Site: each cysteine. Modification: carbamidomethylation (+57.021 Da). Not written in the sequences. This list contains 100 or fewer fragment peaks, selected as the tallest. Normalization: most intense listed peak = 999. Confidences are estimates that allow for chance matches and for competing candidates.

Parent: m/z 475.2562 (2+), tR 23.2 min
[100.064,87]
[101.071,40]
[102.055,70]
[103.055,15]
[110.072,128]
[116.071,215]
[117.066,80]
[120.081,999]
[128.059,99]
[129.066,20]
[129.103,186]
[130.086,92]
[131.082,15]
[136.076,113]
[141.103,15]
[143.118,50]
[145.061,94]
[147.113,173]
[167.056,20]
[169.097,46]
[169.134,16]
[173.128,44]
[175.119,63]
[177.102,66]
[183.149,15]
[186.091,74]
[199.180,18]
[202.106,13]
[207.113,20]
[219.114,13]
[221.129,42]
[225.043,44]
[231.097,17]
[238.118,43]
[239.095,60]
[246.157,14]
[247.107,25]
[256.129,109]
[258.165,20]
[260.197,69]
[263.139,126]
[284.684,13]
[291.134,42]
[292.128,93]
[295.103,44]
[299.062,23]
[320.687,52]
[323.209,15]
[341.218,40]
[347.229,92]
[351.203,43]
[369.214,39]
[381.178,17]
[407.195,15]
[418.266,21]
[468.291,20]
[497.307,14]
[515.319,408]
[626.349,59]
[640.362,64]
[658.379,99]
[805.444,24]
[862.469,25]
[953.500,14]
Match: SGFE(me)PASLK [0.90]
Modifications: methylation on E4
Elemental formula: C43H68N10O14
Theoretical neutral mass: 948.4916 Da
Share of listed intensity explained: 64%
Backbone bonds with an ion: 8 of 8
Protein: Myosin-9 (MYH9, P35579)
Protein positions: 39-47
Neutral mass: 948.498 Da
Residues whose order the peaks leave open: none
Peak annotations:
117.066 a2
120.081 imm(F)
129.103 y1-H2O
130.086 y1-NH3
141.103 PA-CO internal
145.061 b2
147.113 y1
169.097 PA internal
238.118 PAS-H2O internal
256.129 PAS internal
258.165 y5++
260.197 y2
263.139 FE(me)-CO internal
291.134 FE(me) internal
292.128 b3
320.687 y6-H2O++
347.229 y3
369.214 PASL internal
418.266 y4
497.307 y5-H2O
515.319 y5
640.362 y6-H2O
658.379 y6
805.444 y7
862.469 y8

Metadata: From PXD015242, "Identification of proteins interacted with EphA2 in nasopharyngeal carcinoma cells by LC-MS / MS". Organism(s): Homo sapiens. Sample conditions: strain: 5-8F nasopharyngeal carcinoma cell line; material: cell lysate; health: nasopharyngeal carcinoma; extract: anti-EphA2 co-immunoprecipitate, SDS-PAGE in-gel tryptic digest. Peptides were generated by digestion with trypsin. How were the spectra acquired? On Q Exactive, using HCD.